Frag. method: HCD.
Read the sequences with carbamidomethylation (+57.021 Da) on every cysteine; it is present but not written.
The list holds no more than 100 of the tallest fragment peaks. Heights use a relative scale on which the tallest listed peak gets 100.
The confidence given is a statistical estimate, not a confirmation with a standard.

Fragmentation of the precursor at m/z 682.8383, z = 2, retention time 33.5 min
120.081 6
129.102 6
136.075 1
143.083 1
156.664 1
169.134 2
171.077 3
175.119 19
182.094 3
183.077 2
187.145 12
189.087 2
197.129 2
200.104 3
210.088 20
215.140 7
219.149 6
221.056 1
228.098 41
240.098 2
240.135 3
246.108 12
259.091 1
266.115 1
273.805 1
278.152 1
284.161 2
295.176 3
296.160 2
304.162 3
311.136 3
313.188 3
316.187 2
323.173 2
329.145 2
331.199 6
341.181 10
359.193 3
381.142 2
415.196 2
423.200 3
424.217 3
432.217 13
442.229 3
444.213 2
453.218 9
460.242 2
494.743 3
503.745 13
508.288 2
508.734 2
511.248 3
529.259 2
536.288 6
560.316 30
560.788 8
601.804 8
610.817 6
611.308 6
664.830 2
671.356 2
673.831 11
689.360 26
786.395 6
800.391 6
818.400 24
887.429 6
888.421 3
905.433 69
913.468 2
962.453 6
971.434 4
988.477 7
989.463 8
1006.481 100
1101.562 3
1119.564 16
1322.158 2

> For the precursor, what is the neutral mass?
Evaluating 2 × (m/z − 1.00728) gives 1363.662 Da.

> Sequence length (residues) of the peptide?
Residues: 12.

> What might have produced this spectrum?
- GSTLTSEEKQER [confident]

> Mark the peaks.
y1 = 175.119, y2 = 304.162, y3 = 432.217, y4 = 560.316, y5 = 689.360, y6 = 818.400, y7 = 905.433, y7++ = 453.218, y8 = 1006.481, y8++ = 503.745, y9 = 1119.564, b3 = 246.108, b4 = 359.193, b5 = 460.242, y3-NH3 = 415.196, y6-H2O = 800.391, y7-H2O = 887.429, y7-H2O++ = 444.213, y8-H2O = 988.477, y8-NH3 = 989.463, y8-H2O++ = 494.743, y9-H2O = 1101.562, y10-H2O++ = 601.804, b3-H2O = 228.098, b4-H2O = 341.181, b5-H2O = 442.229, b6-H2O = 529.259, a4 = 331.199, p-H2O++ = 673.831, int. ST-H2O = 171.077, int. TL-CO = 187.145, int. ST = 189.087, int. TL-H2O = 197.129, int. TL = 215.140, int. EE = 259.091, int. TLT = 316.187